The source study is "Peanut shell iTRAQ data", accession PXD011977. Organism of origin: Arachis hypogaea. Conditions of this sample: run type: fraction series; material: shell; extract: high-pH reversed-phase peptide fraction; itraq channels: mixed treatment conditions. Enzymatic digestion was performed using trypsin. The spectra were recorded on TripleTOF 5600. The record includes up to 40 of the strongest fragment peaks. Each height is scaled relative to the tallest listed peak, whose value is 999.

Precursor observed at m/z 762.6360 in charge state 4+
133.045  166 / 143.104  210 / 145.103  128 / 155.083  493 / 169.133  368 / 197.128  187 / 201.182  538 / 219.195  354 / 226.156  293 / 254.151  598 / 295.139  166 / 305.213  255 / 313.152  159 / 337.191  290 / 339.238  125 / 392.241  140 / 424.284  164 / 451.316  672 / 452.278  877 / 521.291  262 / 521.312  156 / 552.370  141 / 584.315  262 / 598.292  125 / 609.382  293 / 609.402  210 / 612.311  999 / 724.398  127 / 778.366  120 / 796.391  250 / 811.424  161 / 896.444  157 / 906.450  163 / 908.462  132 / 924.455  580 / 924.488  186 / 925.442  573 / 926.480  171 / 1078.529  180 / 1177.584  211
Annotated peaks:
m/z 451.316: y1
m/z 552.370: y2
m/z 609.382: y3
m/z 926.480: y6
m/z 452.278: b1
m/z 612.311: b2
m/z 796.391: b4
m/z 924.455: b5
m/z 1078.529: b7
m/z 1177.584: b8
m/z 908.462: y6-H2O
m/z 906.450: b5-H2O
m/z 424.284: a1
m/z 584.315: a2
m/z 155.083: PG internal
m/z 169.133: PV-CO internal
m/z 197.128: PV internal
m/z 254.151: PGV internal
m/z 295.139: PSQ-H2O internal
m/z 313.152: PSQ internal
m/z 305.213: tag ion
Proposed sequence: [iTRAQ8plex]-FC[Carbamidomethyl]PSQPGVIC[Carbamidomethyl]APVGTFVDSDGTK[iTRAQ8plex]
ID confidence: strong, 90%
Lower-ranked matches: n/a
Modifications: an iTRAQ 8-plex tag on the N-terminus, carbamidomethylation on C2, carbamidomethylation on C10 and an iTRAQ 8-plex tag on K23 | Molecular formula: C120[13C]14H211N33[15N]2O41S2 | Monoisotopic mass: 3046.5354 Da | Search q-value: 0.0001 | Protein's organism: Arachis hypogaea